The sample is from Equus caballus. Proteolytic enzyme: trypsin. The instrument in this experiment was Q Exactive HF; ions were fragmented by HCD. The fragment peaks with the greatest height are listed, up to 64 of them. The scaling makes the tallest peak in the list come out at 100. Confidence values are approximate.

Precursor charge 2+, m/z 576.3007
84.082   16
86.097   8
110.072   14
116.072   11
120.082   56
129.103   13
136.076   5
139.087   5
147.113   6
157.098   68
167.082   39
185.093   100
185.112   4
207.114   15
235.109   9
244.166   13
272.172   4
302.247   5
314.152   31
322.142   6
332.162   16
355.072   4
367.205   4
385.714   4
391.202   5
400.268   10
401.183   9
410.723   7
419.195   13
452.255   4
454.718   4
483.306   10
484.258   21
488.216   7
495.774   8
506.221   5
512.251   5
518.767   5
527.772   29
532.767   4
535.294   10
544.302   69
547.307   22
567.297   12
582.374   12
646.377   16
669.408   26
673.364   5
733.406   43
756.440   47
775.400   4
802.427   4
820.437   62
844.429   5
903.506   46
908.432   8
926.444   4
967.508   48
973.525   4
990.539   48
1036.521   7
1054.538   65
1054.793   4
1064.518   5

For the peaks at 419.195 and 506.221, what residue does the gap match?
The spacing of 87.026 matches serine (S), whose residue mass is 87.032.

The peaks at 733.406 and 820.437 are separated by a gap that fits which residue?
The gap equals 87.031 and corresponds to serine (S), which has a residue mass of 87.032.

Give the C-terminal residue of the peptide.
Lysine (K).

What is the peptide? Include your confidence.
PSFSSVM(ox)RPK - 99%

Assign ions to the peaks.
84.082 K-NH3 immonium
120.082 F immonium
129.103 y1-H2O
147.113 y1
157.098 a2
167.082 b2-H2O
185.093 b2
207.114 internal-SF-CO
235.109 internal-SF
244.166 y2
314.152 b3-H2O
322.142 internal-SFS
332.162 b3
367.205 y6^2
391.202 a4
400.268 y3
401.183 b4-H2O
410.723 y7^2
419.195 b4
452.255 y8-CH4SO^2
454.718 b8^2
483.306 y4-CH4SO
484.258 y8^2
488.216 b5-H2O
495.774 y9-CH4SO^2
506.221 b5
518.767 y9-H2O^2
527.772 y9^2
544.302 prec-CH4SO^2
547.307 y4
567.297 prec-H2O^2
582.374 y5-CH4SO
646.377 y5
669.408 y6-CH4SO
733.406 y6
756.440 y7-CH4SO
802.427 y7-H2O
820.437 y7
844.429 b8-CH4SO
903.506 y8-CH4SO
908.432 b8
967.508 y8
990.539 y9-CH4SO
1036.521 y9-H2O
1054.538 y9